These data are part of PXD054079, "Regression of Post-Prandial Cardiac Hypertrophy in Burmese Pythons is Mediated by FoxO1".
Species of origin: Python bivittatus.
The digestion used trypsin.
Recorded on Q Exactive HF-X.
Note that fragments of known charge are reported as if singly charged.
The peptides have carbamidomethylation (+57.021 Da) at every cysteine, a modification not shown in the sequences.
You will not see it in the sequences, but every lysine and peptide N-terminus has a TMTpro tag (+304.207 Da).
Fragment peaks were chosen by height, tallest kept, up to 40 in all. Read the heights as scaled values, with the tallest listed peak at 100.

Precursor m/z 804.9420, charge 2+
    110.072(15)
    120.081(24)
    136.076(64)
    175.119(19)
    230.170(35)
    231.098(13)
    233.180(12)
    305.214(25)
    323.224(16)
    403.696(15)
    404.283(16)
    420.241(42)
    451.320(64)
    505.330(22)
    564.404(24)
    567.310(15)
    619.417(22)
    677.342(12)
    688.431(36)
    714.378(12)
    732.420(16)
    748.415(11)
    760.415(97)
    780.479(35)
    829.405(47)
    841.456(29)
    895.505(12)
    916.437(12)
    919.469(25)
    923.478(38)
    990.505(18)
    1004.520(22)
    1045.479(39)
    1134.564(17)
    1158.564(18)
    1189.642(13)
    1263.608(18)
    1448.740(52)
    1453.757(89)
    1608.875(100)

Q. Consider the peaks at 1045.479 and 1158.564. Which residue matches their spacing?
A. A difference of 113.085 is observed; it matches leucine or isoleucine (L/I), residue mass 113.084.

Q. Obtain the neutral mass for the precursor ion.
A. First m/z − 1.00728, then × 2: 1607.869 Da.

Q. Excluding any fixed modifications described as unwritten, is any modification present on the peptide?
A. None to report.

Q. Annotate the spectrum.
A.
| m/z | ion |
|---|---|
| 1608.88 | parent |
| 451.32 | y1 |
| 829.41 | b4 |
| 420.24 | b1 |
| 1045.48 | b6 |
| 780.48 | y4 |
| 305.21 | intact tag |
| 564.40 | y2 |
| 120.08 | immonium F |
| 1158.56 | b7 |
| 567.31 | b2 |
| 1189.64 | y7 |
| 895.51 | y5 |
| 916.44 | b5 |
| 714.38 | b3 |

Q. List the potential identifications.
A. DFFDSEIK
Certainty: almost certain, 99%
Not ruled out: -

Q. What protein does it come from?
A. Bifunctional glutamate/proline--tRNA ligase (EPRS, A0A9F5IZ24), residues 1082 to 1089.

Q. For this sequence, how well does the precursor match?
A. The m/z should be 804.9419 in theory, so the error is +0.1 ppm.

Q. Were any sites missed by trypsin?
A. Count: 0.